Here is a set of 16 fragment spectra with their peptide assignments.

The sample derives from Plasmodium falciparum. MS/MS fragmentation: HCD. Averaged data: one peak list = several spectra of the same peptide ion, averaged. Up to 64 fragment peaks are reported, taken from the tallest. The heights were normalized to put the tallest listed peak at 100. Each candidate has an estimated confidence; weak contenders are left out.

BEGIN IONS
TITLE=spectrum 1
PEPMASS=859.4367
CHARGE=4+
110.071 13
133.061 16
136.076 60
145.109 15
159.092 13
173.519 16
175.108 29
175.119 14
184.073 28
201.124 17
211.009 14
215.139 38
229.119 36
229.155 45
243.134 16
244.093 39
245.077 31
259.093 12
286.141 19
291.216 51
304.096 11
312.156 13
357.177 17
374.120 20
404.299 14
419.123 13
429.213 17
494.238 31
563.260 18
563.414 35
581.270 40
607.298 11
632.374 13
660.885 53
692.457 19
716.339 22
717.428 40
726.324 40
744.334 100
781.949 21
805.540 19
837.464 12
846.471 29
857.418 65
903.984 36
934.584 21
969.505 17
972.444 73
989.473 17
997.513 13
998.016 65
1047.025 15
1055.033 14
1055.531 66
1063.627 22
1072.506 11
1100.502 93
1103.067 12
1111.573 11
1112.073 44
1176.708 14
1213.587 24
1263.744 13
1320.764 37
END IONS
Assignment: [+144.1021]-YGESYLDQILNGMDEELGSLEELEK[+144.1021]K[+144.1021], very strong, 99%
Elemental formula: C142[13C]9H240N33[15N]3O52S
Peak identities: 744.334 (b5+), 1100.502 (b8+), 972.444 (b7+), 998.016 (y15++), 857.418 (b6+), 136.076 (imm Y), 660.885 (y9++), 291.216 (y1+), 717.428 (y10++), 726.324 (b5-H2O+), 581.270 (b4+), 244.093 (internal DQ), 215.139 (internal EL-CO), 1320.764 (y9+), 229.119 (internal LD), 903.984 (y13++), 563.414 (y2+), 245.077 (internal DE), 494.238 (b3+), 846.471 (y12++), 1213.587 (b9+), 1063.627 (y6+), 716.339 (a5+), 781.949 (y11++), 934.584 (y5+), 374.120 (internal DEE), 805.540 (y4+), 692.457 (y3+), 563.260 (b4-H2O+), 357.177 (internal LDQ), 201.124 (internal SL), 969.505 (y14++), 243.134 (internal EL), 145.109 (tag ion), 1055.033 (y16++), 1176.708 (y7+), 1263.744 (y8+), 632.374 (y8++), 1103.067 (y17-NH3++), 837.464 (y12-H2O++), 259.093 (internal EE), 1111.573 (y17++), 304.096 (internal GMD), 1072.506 (a8+)

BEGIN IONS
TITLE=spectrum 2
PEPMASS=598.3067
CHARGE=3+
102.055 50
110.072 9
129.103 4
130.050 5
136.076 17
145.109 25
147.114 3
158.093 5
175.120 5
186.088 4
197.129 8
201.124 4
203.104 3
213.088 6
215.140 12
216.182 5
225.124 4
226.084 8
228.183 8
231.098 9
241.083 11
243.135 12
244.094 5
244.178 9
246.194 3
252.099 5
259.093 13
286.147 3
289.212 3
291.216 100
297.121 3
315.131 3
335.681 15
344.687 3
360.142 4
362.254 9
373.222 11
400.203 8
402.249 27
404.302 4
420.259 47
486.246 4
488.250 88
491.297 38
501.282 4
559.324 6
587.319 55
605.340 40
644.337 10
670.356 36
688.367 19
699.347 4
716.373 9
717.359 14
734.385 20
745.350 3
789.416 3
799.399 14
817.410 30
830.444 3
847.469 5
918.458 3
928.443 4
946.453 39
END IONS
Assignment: [+144.1021]-VEDVTEELENAEK[+144.1021], very strong, 99%
Elemental formula: C70[13C]6H125N17[15N]2O30
Peak identities: 291.216 (y1+), 488.250 (b3+), 587.319 (b4+), 102.055 (imm E), 420.259 (y2+), 605.340 (y4+), 946.453 (b7+), 491.297 (y3+), 670.356 (b5-H2O+), 817.410 (b6+), 402.249 (y2-H2O+), 145.109 (tag ion), 734.385 (y5+), 688.367 (b5+), 799.399 (b6-H2O+), 717.359 (y5-NH3+), 259.093 (internal EE), 215.140 (internal EL-CO), 243.135 (internal EL), 373.222 (b2+), 241.083 (internal EE-H2O), 644.337 (y10-H2O++), 244.178 (b1+), 716.373 (y5-H2O+), 231.098 (internal TE), 226.084 (internal EN-H2O), 213.088 (internal TE-H2O), 559.324 (a4+), 847.469 (y6+), 158.093 (internal NA-CO), 216.182 (a1+), 244.094 (internal EN), 186.088 (internal NA), 360.142 (internal TEE), 225.124 (internal EL-H2O), 201.124 (internal VT), 928.443 (b7-H2O+), 918.458 (a7+), 297.121 (internal ENA-H2O), 830.444 (y6-NH3+), 315.131 (internal ENA), 789.416 (a6+), 203.104 (internal TE-CO)

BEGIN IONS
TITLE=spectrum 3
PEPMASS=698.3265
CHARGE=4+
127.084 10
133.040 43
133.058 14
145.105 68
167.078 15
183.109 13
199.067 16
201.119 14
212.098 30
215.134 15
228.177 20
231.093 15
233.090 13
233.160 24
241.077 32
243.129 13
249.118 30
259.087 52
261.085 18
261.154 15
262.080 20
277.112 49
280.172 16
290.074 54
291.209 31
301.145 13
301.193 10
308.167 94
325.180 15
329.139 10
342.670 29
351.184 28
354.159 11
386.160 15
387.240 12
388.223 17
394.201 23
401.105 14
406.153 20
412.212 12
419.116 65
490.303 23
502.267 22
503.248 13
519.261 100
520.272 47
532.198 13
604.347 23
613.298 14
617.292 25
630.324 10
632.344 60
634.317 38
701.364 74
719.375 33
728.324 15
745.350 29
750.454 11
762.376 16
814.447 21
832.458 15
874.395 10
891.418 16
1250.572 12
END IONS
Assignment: [+144.1021]-YPNLSLC[+57.0215]EELFEEMEQNK[+144.1021]DN, very strong, 99%
Elemental formula: C114[13C]6H184N28[15N]2O42S2
Peak identities: 519.261 (b3+), 308.167 (b1+), 701.364 (b5-H2O+), 145.105 (tag ion), 419.116 (internal C[+57.0215]EE), 632.344 (b4+), 520.272 (y3+), 133.040 (imm C(cam)), 634.317 (y4+), 719.375 (b5+), 745.350 (y5-NH3+), 617.292 (y4-NH3+), 604.347 (a4+), 502.267 (y3-H2O+), 814.447 (b6-H2O+), 406.153 (internal FEE), 280.172 (a1+), 762.376 (y5+), 891.418 (y6+), 325.180 (internal PNL), 832.458 (b6+), 401.105 (internal C[+57.0215]EE-H2O), 133.058 (y1+), 503.248 (y3-NH3+), 532.198 (internal LC[+57.0215]EE), 412.212 (internal PNLS), 1250.572 (b9+), 874.395 (y6-NH3+), 630.324 (internal QNK[+144.1021]D)

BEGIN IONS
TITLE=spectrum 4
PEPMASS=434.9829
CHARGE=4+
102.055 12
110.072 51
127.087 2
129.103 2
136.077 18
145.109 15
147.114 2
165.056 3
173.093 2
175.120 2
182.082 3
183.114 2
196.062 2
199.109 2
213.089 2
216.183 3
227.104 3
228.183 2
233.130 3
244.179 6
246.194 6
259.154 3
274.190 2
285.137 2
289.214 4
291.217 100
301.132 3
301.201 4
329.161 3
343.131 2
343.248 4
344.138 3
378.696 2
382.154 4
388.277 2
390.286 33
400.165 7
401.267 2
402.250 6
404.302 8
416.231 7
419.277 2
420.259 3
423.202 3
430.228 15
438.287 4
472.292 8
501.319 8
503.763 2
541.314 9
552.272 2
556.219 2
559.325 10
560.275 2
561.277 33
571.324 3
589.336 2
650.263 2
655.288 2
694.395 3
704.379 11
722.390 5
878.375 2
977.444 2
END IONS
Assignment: [+144.1021]-VVESYHFDPEVK[+144.1021], very strong, 99%
Elemental formula: C75[13C]6H121N17[15N]2O23
Peak identities: 291.217 (y1+), 110.072 (imm H), 561.277 (b8++), 390.286 (y2+), 136.077 (imm Y), 145.109 (tag ion), 430.228 (b6++), 102.055 (imm E), 704.379 (b5-H2O+), 559.325 (b4+), 541.314 (b4-H2O+), 501.319 (y3-H2O+), 472.292 (b3+), 400.165 (internal HFD), 244.179 (b1+), 722.390 (b5+), 343.248 (b2+), 227.104 (internal PE), 216.183 (a1+), 694.395 (a5+), 301.132 (internal YH), 503.763 (b7++), 199.109 (internal PE-CO), 285.137 (internal HF), 552.272 (b8-H2O++), 213.089 (internal DP), 274.190 (y1-NH3+)

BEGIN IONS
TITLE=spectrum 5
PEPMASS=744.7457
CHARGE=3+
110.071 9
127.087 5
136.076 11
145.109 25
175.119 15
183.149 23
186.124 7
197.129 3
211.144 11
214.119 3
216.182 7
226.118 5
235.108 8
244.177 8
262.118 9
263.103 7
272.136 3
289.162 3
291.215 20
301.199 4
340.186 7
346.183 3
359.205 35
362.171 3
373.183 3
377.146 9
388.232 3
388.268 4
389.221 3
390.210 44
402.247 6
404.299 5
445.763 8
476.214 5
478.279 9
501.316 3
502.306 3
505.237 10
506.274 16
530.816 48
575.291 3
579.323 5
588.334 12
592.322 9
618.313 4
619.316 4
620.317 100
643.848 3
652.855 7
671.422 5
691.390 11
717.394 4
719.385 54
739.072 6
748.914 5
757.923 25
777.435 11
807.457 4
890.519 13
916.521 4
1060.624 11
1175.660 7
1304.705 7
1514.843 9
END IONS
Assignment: [+144.1021]-VDFNVPIENGIIK[+144.1021]DTNR, very strong, 99%
Elemental formula: C93[13C]6H162N26[15N]2O30
Peak identities: 620.317 (b4+), 719.385 (b5+), 530.816 (y8++), 390.210 (y3+), 359.205 (b2+), 145.109 (tag ion), 183.149 (internal PI-CO), 506.274 (b3+), 175.119 (y1+), 890.519 (y6+), 211.144 (internal PI), 1060.624 (y8+), 691.390 (a5+), 777.435 (y5+), 505.237 (y4+), 262.118 (internal FN), 592.322 (a4+), 377.146 (internal DFN), 478.279 (a3+), 445.763 (y6++), 235.108 (internal DF-CO), 244.177 (b1+), 340.186 (internal PIE), 216.182 (a1+), 263.103 (internal DF), 186.124 (internal NV-CO), 739.072 (prec-NH3+++), 748.914 (y12-NH3++), 579.323 (y9-NH3++), 476.214 (internal DFNV), 643.848 (y10-NH3++), 388.232 (internal K[+144.1021]D), 501.316 (internal IK[+144.1021]D), 289.162 (y2+), 389.221 (y5++), 502.306 (y7++), 197.129 (internal VP), 373.183 (y3-NH3+), 272.136 (y2-NH3+), 214.119 (internal NV)

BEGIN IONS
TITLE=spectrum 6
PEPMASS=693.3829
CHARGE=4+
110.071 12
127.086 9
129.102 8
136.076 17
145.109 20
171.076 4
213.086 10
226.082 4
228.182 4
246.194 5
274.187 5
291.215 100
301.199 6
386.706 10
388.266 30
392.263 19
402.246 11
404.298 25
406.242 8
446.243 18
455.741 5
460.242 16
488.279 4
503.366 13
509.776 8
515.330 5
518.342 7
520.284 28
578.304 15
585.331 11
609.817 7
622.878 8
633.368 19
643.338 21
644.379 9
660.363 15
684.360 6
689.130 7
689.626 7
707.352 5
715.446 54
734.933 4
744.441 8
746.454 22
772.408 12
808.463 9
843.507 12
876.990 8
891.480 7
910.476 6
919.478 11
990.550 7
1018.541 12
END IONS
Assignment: [+144.1021]-VREENFVHEELK[+144.1021]EPLINDK[+144.1021], very strong, 99%
Elemental formula: C115[13C]9H200N31[15N]3O37
Peak identities: 291.215 (y1+), 520.284 (y3+), 746.454 (y5+), 643.338 (b13+++), 145.109 (tag ion), 633.368 (y4+), 460.242 (b6++), 578.304 (b8++), 843.507 (y6+), 110.071 (imm H), 1018.541 (b7+), 772.408 (b5+), 919.478 (b6+), 402.246 (internal K[+144.1021]E), 386.706 (b5++), 644.379 (internal EELK[+144.1021]), 808.463 (y11++), 406.242 (y2+), 622.878 (y8++), 509.776 (b7++), 876.990 (y12++), 891.480 (b12-NH3++), 689.130 (prec-NH3++++), 990.550 (a7+), 515.330 (internal ELK[+144.1021]), 707.352 (b10++), 274.187 (y1-NH3+), 734.933 (y10-H2O++)

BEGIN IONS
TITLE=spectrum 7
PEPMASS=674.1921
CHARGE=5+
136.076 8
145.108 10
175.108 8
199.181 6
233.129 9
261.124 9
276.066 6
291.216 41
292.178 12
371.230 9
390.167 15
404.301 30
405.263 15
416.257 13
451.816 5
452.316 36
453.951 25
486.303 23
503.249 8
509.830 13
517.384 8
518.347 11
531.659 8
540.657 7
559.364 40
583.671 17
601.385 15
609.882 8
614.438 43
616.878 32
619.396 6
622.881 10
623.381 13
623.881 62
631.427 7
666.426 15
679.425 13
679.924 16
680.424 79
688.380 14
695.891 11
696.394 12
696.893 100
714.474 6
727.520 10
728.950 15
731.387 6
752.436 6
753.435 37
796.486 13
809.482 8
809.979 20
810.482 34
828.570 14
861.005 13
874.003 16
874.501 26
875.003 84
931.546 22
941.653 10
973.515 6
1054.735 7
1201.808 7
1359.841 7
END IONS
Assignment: [+144.1021]-WK[+144.1021]EK[+144.1021]LELPYELLC[+57.0215]DVDK[+144.1021]NLLK[+144.1021], very strong, 99%
Elemental formula: C142[13C]15H256N33[15N]5O40S
Peak identities: 696.893 (y9++), 875.003 (b10++), 680.424 (b7++), 623.881 (b6++), 291.216 (y1+), 559.364 (b5++), 753.435 (y10++), 452.316 (y5++), 810.482 (b9++), 616.878 (y8++), 404.301 (y2+), 874.501 (y12++), 453.951 (b7+++), 486.303 (b8+++), 931.546 (b11++), 809.979 (y11++), 583.671 (b10+++), 728.950 (b8++), 390.167 (internal PYE), 688.380 (y9-NH3++), 509.830 (y6++), 416.257 (b6+++), 145.108 (tag ion), 233.129 (internal PY-CO), 261.124 (internal PY), 136.076 (imm Y), 503.249 (internal ELPY), 517.384 (y3+), 1359.841 (b7+), 540.657 (b9+++), 631.427 (y4+), 276.066 (internal C[+57.0215]D)

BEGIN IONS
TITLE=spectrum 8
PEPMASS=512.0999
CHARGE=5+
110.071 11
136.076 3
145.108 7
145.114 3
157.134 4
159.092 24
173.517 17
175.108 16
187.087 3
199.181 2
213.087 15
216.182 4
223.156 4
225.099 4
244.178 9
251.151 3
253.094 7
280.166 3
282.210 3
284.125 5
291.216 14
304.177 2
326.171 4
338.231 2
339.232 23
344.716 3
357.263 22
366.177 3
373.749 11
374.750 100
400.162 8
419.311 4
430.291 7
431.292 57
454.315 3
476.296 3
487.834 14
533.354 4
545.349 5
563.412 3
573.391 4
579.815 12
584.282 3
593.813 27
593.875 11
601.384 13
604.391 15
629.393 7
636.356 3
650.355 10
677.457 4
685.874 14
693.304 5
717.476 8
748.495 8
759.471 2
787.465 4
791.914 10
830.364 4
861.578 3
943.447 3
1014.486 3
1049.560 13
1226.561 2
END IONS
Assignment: [+144.1021]-VLPFWFDHIAPDILANK[+144.1021]K[+144.1021], very strong, 99%
Elemental formula: C116[13C]9H190N27[15N]3O27
Peak identities: 374.750 (y4++), 431.292 (y5++), 593.813 (b8++), 159.092 (imm W), 339.232 (y3++), 357.263 (b2+), 213.087 (internal PD), 291.216 (y1+), 685.874 (b10++), 487.834 (y6++), 1049.560 (b7+), 601.384 (b4+), 593.875 (y8++), 110.071 (imm H), 650.355 (b9++), 791.914 (b12++), 244.178 (b1+), 400.162 (internal FDH), 748.495 (y4+), 629.393 (y9++), 253.094 (internal DH), 145.108 (tag ion), 693.304 (internal PFWFD), 284.125 (internal APD), 545.349 (y7++), 225.099 (internal DH-CO), 677.457 (y3+), 830.364 (internal PFWFDH), 223.156 (internal HI-CO), 573.391 (a4+), 787.465 (b5+), 326.171 (internal PDI), 216.182 (a1+), 861.578 (y5+), 366.177 (internal DHI), 282.210 (y2++), 251.151 (internal HI), 563.412 (y2+), 454.315 (b3+), 759.471 (a5+)

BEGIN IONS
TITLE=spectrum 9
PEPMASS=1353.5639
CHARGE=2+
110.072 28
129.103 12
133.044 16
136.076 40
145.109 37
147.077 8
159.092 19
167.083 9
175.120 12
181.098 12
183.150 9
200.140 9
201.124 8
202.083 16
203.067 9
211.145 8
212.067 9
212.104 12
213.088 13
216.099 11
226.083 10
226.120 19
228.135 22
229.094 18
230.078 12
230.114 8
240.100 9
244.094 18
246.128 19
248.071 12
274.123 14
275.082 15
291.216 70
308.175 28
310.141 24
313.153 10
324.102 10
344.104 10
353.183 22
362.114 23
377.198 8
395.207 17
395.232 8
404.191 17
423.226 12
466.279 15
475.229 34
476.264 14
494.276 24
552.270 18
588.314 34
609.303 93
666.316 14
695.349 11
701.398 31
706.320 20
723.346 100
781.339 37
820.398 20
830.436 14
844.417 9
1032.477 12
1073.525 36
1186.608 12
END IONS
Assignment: [+144.1021]-YSVDNPPDIENDWYC[+57.0215]NSC[+57.0215]LNS, strong, 90%
Elemental formula: C112[13C]3H164N29[15N]O42S2
Peak identities: 723.346 (b5+), 609.303 (b4+), 136.076 (imm Y), 145.109 (tag ion), 308.175 (b1+), 494.276 (b3+), 310.141 (internal PPD), 362.114 (internal C[+57.0215]NS), 820.398 (b6+), 706.320 (b5-NH3+), 159.092 (imm W), 552.270 (internal PPDIE), 395.207 (b2+), 133.044 (imm C(cam)), 202.083 (y2-H2O+), 466.279 (a3+), 666.316 (internal PPDIEN), 476.264 (b3-H2O+), 1032.477 (b8+), 423.226 (internal PPDI), 695.349 (a5+), 344.104 (internal C[+57.0215]NS-H2O), 203.067 (y2-NH3+), 377.198 (b2-H2O+)

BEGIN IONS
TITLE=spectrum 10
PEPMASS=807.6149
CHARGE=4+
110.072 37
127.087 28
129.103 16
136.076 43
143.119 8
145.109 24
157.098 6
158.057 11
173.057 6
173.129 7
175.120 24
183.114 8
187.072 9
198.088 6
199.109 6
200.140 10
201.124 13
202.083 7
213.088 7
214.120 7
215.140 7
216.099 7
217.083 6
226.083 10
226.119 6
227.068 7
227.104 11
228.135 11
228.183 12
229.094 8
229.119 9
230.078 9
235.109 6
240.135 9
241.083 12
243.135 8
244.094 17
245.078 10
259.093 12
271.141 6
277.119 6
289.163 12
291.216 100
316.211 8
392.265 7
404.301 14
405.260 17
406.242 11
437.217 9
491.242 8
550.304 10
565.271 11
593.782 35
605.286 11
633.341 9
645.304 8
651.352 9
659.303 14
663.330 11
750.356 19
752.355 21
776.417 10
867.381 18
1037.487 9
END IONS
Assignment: [+144.1021]-YELTPEHDGM[+15.9949]LSIQDDGEGLDFNAMNR, strong, 90%
Elemental formula: C133[13C]3H207N36[15N]O50S2
Peak identities: 136.076 (imm Y), 110.072 (imm H), 593.782 (b9++), 175.120 (y1+), 145.109 (tag ion), 752.355 (y6+), 867.381 (y7+), 244.094 (internal GEG), 289.163 (y2+), 605.286 (y5+), 565.271 (b8++), 550.304 (b3+), 226.083 (internal GEG-H2O), 437.217 (b2+), 651.352 (b4+), 1037.487 (y9+), 633.341 (b4-H2O+), 491.242 (y4+)

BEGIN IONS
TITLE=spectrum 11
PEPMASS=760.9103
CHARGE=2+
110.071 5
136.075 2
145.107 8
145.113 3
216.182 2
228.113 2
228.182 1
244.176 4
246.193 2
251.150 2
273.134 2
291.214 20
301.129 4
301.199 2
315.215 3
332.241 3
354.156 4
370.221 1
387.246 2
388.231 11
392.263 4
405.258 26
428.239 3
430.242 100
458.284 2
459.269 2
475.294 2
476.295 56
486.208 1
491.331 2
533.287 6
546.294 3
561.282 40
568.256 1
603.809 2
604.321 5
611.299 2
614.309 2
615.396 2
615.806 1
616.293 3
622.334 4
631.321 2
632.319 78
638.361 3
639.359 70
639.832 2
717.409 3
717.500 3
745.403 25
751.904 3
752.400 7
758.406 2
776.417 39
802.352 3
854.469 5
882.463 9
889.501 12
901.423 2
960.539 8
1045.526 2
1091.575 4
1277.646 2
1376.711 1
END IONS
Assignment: [+144.1021]-VADMALHYANK[+144.1021], very strong, 99%
Elemental formula: C62[13C]6H109N17[15N]2O18S
Peak identities: 430.242 (b3+), 632.319 (b5+), 639.359 (y4+), 476.295 (y3+), 561.282 (b4+), 776.417 (y5+), 405.258 (y2+), 745.403 (b6+), 291.214 (y1+), 889.501 (y6+), 388.231 (y2-NH3+), 882.463 (b7+), 960.539 (y7+), 145.107 (tag ion), 752.400 (prec-NH3++), 533.287 (a4+), 604.321 (a5+), 110.071 (imm H), 854.469 (a7+), 1091.575 (y8+), 301.129 (internal HY), 244.176 (b1+), 622.334 (y4-NH3+), 546.294 (y8++), 315.215 (b2+), 717.409 (a6+), 751.904 (prec-H2O++), 614.309 (b5-H2O+), 459.269 (y3-NH3+), 136.075 (imm Y), 216.182 (a1+), 603.809 (y9++), 458.284 (y3-H2O+), 1045.526 (b8+), 387.246 (y2-H2O+), 273.134 (internal HY-CO), 251.150 (internal LH), 1277.646 (y10+), 486.208 (internal HYAN), 615.806 (b10++)

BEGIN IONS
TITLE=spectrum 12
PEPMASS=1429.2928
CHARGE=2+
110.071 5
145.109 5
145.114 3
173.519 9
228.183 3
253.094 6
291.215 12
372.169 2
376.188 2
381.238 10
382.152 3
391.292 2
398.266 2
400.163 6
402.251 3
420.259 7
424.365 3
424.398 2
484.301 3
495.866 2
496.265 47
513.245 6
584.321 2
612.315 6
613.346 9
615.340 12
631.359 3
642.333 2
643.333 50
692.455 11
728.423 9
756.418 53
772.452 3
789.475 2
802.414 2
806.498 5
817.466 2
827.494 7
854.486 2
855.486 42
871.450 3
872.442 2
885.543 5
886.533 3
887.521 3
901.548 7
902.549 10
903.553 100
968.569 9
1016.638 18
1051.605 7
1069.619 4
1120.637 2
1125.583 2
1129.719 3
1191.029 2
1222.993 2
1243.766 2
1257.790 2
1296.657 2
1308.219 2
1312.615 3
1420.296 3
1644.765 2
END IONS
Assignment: [+144.1021]-VHDFLVLTSQSNENLLPNK[+144.1021]EK[+144.1021], very strong, 99%
Elemental formula: C119[13C]9H209N32[15N]3O38
Peak identities: 903.553 (y5+), 756.418 (b5+), 643.333 (b4+), 496.265 (b3+), 855.486 (b6+), 1016.638 (y6+), 615.340 (a4+), 291.215 (y1+), 692.455 (y3+), 381.238 (b2+), 728.423 (a5+), 968.569 (b7+), 613.346 (internal PNK[+144.1021]E), 827.494 (a6+), 420.259 (y2+), 400.163 (internal HDF), 253.094 (internal HD), 513.245 (internal HDFL), 145.109 (tag ion), 110.071 (imm H), 885.543 (y5-H2O+), 806.498 (y4+), 1069.619 (b8+), 484.301 (internal PNK[+144.1021]), 886.533 (y5-NH3+), 1420.296 (prec-H2O++), 402.251 (y2-H2O+), 887.521 (y5-NH3+ 13C), 1129.719 (y7+), 1243.766 (y8+), 376.188 (internal DFL), 789.475 (y4-NH3+)

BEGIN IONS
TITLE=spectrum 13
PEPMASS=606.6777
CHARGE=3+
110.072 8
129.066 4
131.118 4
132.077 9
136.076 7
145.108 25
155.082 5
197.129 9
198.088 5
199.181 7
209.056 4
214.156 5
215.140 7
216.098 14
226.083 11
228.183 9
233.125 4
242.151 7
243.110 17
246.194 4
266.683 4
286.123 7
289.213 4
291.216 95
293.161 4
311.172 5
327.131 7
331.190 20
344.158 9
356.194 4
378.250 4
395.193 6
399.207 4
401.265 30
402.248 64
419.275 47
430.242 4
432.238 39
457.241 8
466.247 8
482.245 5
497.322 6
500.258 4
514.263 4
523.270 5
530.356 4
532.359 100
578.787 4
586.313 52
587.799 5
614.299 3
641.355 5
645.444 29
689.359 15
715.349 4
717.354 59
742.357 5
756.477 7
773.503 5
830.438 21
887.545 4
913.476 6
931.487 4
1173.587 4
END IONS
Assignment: [+144.1021]-WTPGMLTNQIIQK[+144.1021], very strong, 99%
Elemental formula: C77[13C]6H136N20[15N]2O21S
Peak identities: 532.359 (y3+), 291.216 (y1+), 402.248 (y2-NH3+), 717.354 (b5+), 586.313 (b4+), 419.275 (y2+), 432.238 (b2+), 401.265 (y2-H2O+), 645.444 (y4+), 145.108 (tag ion), 830.438 (b6+), 331.190 (b1+), 243.110 (internal NQ), 689.359 (a5+), 216.098 (internal TN), 344.158 (internal TNQ), 197.129 (internal LT-H2O), 457.241 (internal LTNQ), 286.123 (internal PGM), 215.140 (internal LT), 756.477 (y5-NH3+), 242.151 (internal QI), 913.476 (b7-H2O+), 198.088 (internal TN-H2O), 214.156 (internal QI-CO), 773.503 (y5+), 155.082 (internal PG), 500.258 (internal PGMLT), 931.487 (b7+), 356.194 (internal NQI), 399.207 (internal PGML), 887.545 (y6+), 266.683 (y3++), 1173.587 (b9+), 614.299 (internal PGMLTN)

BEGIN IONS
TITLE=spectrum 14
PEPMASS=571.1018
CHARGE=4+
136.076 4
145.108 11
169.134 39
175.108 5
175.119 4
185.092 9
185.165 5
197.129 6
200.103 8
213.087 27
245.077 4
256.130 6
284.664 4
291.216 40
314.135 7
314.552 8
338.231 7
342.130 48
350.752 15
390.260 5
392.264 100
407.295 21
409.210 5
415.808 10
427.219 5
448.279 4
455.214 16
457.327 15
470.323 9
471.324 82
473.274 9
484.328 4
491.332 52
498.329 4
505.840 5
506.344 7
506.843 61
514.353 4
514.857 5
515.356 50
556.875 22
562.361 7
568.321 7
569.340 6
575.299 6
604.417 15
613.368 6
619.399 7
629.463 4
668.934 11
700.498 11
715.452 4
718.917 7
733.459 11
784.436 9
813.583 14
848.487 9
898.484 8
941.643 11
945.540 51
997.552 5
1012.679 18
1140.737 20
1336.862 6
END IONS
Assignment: [+144.1021]-VK[+144.1021]LALQAQPVPDELVTK[+144.1021], very strong, 99%
Elemental formula: C96[13C]9H181N24[15N]3O28
Peak identities: 392.264 (y2+), 471.324 (b6++), 506.843 (b7++), 491.332 (y3+), 945.540 (y7+), 342.130 (internal PDE), 291.216 (y1+), 169.134 (internal PV-CO), 213.087 (internal PD), 407.295 (b5++), 1140.737 (b8+), 1012.679 (b7+), 455.214 (internal PDEL), 350.752 (b4++), 457.327 (internal K[+144.1021]LA), 604.417 (y4+), 813.583 (b5+), 700.498 (b4+), 145.108 (tag ion), 668.934 (b10++), 941.643 (b6+), 733.459 (y5+), 473.274 (y7++), 848.487 (y6+), 185.092 (internal PD-CO), 200.103 (internal QA), 619.399 (b9++), 562.361 (b8-NH3++), 197.129 (internal PV), 1336.862 (b10+), 409.210 (internal PVPD), 715.452 (y5-H2O+), 629.463 (b3+), 245.077 (internal DE), 498.329 (b7-NH3++)

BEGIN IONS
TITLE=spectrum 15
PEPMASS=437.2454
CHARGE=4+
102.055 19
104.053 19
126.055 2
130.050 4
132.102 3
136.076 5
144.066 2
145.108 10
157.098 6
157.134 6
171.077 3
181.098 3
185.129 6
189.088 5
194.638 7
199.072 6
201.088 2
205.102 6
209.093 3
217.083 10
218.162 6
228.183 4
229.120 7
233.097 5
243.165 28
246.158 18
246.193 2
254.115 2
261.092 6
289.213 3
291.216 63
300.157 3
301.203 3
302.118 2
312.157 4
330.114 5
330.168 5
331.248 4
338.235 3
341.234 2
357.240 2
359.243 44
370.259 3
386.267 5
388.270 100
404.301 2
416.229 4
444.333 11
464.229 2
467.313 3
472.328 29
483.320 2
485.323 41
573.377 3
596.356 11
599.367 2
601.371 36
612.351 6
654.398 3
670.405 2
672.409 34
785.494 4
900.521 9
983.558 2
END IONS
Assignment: [+144.1021]-TLIEALDTMEPPK[+144.1021], very strong, 99%
Elemental formula: C72[13C]6H132N16[15N]2O24S
Peak identities: 388.270 (y2+), 291.216 (y1+), 359.243 (b2+), 485.323 (y3+), 601.371 (b4+), 672.409 (b5+), 472.328 (b3+), 243.165 (y3++), 102.055 (imm E), 104.053 (imm M), 246.158 (b1+), 596.356 (y4-H2O+), 444.333 (a3+), 217.083 (internal DT), 145.108 (tag ion), 900.521 (b7+), 229.120 (internal LD), 194.638 (y2++), 185.129 (internal AL), 205.102 (internal TM-CO), 218.162 (a1+), 157.134 (internal AL-CO), 261.092 (internal ME), 199.072 (internal DT-H2O), 189.088 (internal DT-CO), 233.097 (internal TM), 330.168 (internal LDT), 331.248 (a2+), 312.157 (internal LDT-H2O), 785.494 (b6+), 300.157 (internal ALD), 370.259 (y2-H2O+), 654.398 (b5-H2O+), 467.313 (y3-H2O+), 573.377 (a4+), 983.558 (b8-H2O+), 341.234 (b2-H2O+), 201.088 (internal EA)

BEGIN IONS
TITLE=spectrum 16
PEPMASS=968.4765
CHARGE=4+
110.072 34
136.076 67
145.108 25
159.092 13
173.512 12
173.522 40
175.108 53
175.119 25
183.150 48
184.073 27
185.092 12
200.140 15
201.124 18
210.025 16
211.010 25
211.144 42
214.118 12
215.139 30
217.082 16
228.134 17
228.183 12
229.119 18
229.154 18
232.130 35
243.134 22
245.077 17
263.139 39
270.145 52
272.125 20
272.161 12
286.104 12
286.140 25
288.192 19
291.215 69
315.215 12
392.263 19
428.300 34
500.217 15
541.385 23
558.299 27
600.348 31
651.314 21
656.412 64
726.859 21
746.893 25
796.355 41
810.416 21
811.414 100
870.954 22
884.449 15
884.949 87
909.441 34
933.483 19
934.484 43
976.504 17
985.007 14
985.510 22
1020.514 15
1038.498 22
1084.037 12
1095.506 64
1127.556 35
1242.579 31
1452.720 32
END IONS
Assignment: [+144.1021]-VEYDEK[+144.1021]TPLEEFVTSESFPLFGEINTENYR, strong, 90%
Elemental formula: C170[13C]6H260N38[15N]2O58
Peak identities: 811.414 (b11++), 884.949 (b12++), 136.076 (imm Y), 1095.506 (y9+), 934.484 (b13++), 796.355 (y6+), 1127.556 (b17-H2O++), 909.441 (y7+), 1452.720 (y12+), 600.348 (internal EK[+144.1021]TP), 1242.579 (y10+), 175.119 (y1+), 145.108 (tag ion), 746.893 (b10++), 985.510 (b14++ 13C), 651.314 (b4+), 726.859 (y12++), 976.504 (b14-NH3++), 985.007 (b14++), 1084.037 (b16-H2O++)